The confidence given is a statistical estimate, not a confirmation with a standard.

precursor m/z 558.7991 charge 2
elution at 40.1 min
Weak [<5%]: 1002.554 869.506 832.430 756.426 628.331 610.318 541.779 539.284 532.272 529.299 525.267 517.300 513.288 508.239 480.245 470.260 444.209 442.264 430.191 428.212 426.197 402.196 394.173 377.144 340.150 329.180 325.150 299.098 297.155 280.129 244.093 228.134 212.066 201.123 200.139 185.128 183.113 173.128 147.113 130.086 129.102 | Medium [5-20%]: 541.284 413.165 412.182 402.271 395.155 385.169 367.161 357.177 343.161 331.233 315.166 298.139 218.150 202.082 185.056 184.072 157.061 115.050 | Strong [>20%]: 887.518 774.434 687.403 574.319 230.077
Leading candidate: NN(deam)LSLGDALAK (confidence 85%) or N(deam)NLSLGDALAK (confidence 15%)
Formula: C47H81N13O18
Precursor error: +1.2 ppm
Intensity explained: 75%
Protein match: Patatin-like phospholipase domain-containing protein 2 (PNPLA2, Q96AD5)
Position in protein: 425-435
Neutral mass: 1115.584 Da
Order not shown by the fragments: none
Peak identities for the first candidate:
y(1)-H2O: 129.102
y(1)-NH3: 130.086
y(1): 147.113
int. AL: 185.128
y(2)-H2O: 200.139
y(2)-NH3: 201.123
a(2): 202.082
b(2)-H2O: 212.066
y(2): 218.150
b(2): 230.077
int. GDA: 244.093
a(3): 315.166
b(3)-H2O: 325.150
y(3): 331.233
b(3): 343.161
int. LGDA: 357.177
a(4): 402.196
y(4): 402.271
b(4)-H2O: 412.182
b(4)-NH3: 413.165
b(4): 430.191
y(5): 517.300
b(5)-H2O: 525.267
y(6): 574.319
y(7): 687.403
y(8)-H2O: 756.426
y(8): 774.434
y(9)-H2O: 869.506
y(9): 887.518
y(10): 1002.554

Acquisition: The sample material stems from Homo sapiens. enzyme=trypsin. Fragmentation used: HCD.